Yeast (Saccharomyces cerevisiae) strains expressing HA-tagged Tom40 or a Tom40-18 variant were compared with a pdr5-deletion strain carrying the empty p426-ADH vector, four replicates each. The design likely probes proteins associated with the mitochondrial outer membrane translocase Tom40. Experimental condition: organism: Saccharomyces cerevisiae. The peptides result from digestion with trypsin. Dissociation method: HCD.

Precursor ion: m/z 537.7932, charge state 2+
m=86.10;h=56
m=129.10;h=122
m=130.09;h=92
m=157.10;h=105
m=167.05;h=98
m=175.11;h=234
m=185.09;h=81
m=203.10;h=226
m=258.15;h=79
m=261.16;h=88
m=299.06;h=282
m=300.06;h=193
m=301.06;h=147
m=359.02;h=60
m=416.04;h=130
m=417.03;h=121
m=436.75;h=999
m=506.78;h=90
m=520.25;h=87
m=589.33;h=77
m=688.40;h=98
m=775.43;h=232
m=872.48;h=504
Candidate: TTPSVNTINK
Estimated confidence: 99%
PTMs: none; Chemical formula: C45H79N13O17; Precursor error: +0.1 ppm; Share of listed intensity explained: 67%; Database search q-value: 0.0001; Observed mass: 1073.572 Da
Ion assignments:
m/z 86.10: imm L/I
m/z 129.10: y1-H2O
m/z 130.09: y1-NH3
m/z 175.11: a2
m/z 185.09: b2-H2O
m/z 203.10: b2
m/z 261.16: y2
m/z 436.75: y8(2+)
m/z 589.33: y5
m/z 688.40: y6
m/z 775.43: y7
m/z 872.48: y8